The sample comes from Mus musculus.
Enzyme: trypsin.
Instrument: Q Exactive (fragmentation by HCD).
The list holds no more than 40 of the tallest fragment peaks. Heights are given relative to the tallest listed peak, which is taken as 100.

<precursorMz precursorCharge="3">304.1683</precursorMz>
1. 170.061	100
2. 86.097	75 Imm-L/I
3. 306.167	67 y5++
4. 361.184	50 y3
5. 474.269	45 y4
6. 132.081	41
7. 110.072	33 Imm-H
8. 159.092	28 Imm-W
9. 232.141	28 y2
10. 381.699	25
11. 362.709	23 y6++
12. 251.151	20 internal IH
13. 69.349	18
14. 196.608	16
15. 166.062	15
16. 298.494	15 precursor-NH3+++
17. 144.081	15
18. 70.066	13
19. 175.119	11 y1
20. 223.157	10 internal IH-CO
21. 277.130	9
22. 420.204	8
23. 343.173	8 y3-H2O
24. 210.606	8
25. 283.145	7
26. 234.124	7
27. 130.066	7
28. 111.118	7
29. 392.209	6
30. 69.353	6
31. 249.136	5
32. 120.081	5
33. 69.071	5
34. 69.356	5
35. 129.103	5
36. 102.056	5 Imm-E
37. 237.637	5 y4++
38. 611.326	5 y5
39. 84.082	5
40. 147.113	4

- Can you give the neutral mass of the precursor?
  By the relation M = (m/z − 1.00728) × 3, M is 909.483 Da.

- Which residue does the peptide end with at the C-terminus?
  Arginine (R)

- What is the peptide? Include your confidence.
  WIHIEGR 0.99